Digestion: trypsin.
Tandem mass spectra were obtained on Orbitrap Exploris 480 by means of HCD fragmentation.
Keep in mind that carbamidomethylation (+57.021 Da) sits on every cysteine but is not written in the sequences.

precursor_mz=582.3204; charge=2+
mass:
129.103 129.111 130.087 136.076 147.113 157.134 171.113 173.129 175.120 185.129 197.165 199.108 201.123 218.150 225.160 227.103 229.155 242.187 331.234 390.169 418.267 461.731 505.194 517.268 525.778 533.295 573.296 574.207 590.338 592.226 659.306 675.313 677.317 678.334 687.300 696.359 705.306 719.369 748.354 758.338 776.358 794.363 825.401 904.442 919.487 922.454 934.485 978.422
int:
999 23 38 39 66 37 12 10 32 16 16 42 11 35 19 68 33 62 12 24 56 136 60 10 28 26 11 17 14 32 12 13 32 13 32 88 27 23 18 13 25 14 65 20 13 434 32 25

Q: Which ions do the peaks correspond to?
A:
ion	m/z
y1	147.11
y2	218.15
y3	331.23
y4	418.27
y5	533.30
y6	696.36
y7	825.40
y8	922.45
y8²⁺	461.73
y9²⁺	525.78
b2	242.19
y1-H2O	129.10
y1-NH3	130.09
y2-NH3	201.12
y8-H2O	904.44
y9-NH3²⁺	517.27
b2-NH3	225.16
internal LA-CO	157.13
internal LA	185.13
internal PE-CO	199.11
internal PE	227.10
internal PEY	390.17
internal PEYD	505.19
internal PEYDS	592.23
internal PEYDSL	705.31
imm. Y	136.08

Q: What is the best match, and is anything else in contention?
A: LKPEYDSLAK [high]

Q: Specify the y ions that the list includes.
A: y1, y2, y3, y4, y5, y6, y7, y8 and y9.

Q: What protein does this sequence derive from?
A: Obg-like ATPase 1 (732871, Q1HQC4), residues 178 to 187; number of other genes with the same peptide: 1.

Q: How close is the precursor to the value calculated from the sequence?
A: The error is +2.5 ppm, given a calculated m/z of 582.3190.